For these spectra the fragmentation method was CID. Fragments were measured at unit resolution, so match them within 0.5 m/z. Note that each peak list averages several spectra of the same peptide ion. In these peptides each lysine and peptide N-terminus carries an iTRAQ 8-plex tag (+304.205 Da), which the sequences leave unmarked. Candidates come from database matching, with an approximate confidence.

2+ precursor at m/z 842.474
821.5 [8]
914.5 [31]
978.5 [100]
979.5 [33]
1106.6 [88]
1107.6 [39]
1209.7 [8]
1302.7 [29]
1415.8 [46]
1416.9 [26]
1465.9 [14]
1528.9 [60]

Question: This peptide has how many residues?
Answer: The peptide has 13 residues.

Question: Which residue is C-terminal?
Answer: The residue is histidine (H).

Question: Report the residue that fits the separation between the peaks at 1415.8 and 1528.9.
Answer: The distance between the peaks is 113.1, which fits the residue mass of leucine or isoleucine (L/I), 113.1.

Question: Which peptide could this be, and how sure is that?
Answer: GIM[+15.9949]LGADQPVILH, probability 0.99

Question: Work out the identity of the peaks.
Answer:
ion	m/z
y7	821.5
y11	1209.7
b7	978.5
b8	1106.6
b10	1302.7
b11	1415.8
b12	1528.9
b7 13C	979.5
b8 13C	1107.6
b11 13C	1416.9

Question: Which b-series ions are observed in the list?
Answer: b7, b8, b10, b11 and b12.

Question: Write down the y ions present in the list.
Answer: y7 and y11.

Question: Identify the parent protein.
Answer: Malate dehydrogenase 1, cytoplasmic (MDH1, P93819), residues 28 to 40 (not unique: other genes encoding it, 1).